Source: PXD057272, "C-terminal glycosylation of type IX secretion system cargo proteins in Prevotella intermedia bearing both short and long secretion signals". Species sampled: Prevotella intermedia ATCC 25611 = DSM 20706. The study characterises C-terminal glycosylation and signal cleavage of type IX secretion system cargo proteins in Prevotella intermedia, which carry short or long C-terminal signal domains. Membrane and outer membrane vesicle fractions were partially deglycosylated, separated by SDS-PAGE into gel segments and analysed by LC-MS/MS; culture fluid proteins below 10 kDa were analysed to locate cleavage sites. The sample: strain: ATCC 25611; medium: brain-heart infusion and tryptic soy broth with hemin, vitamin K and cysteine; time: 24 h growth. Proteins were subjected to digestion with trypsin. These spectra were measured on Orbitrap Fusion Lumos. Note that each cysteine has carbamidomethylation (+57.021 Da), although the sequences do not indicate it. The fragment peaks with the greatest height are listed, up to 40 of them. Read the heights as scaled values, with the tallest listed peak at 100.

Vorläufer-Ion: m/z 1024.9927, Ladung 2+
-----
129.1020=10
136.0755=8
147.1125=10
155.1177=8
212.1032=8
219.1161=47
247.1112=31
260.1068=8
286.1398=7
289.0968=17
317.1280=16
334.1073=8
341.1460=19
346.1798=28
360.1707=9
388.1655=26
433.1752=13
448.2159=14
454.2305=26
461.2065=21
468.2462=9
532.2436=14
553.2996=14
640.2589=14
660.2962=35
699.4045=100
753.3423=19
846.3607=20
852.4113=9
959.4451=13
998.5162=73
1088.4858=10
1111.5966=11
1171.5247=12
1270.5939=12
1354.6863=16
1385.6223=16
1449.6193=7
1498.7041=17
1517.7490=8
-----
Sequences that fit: {"M[+15.9949]VVDAYGGEIPSDPNELVK": "firm, 99%"}
Modified residues: oxidation on M1 | Chemical formula: C89H141N21O32S | Monoisotopic mass: 2047.9772 Da | Precursor mass error: -3.1 ppm | Intensity explained: 63% | Bond coverage: 9 of 18
Matched peaks:
129.1020	y1-H2O
136.0755	imm(Y)
147.1125	y1
212.1032	internal PN
219.1161	a2
247.1112	b2
286.1398	internal VDA
341.1460	internal PNE
346.1798	b3
454.2305	internal PNEL
461.2065	b4
468.2462	b5-CH4SO
532.2436	b5
553.2996	internal PNELV
640.2589	internal PSDPNE
699.4045	y6
852.4113	y16^2
998.5162	y9
1111.5966	y10
1354.6863	y13
1517.7490	y14
Looks chimeric with: VCGAVLDVM[+15.9949]ELGEPDESGR/2 at m/z 1024.97, with b2 260.1068, b3 317.1280, b4 388.1655, y4 448.2159, y6 660.2962, y8 846.3607, y9 959.4451, y10 1088.4858, y13 1449.6193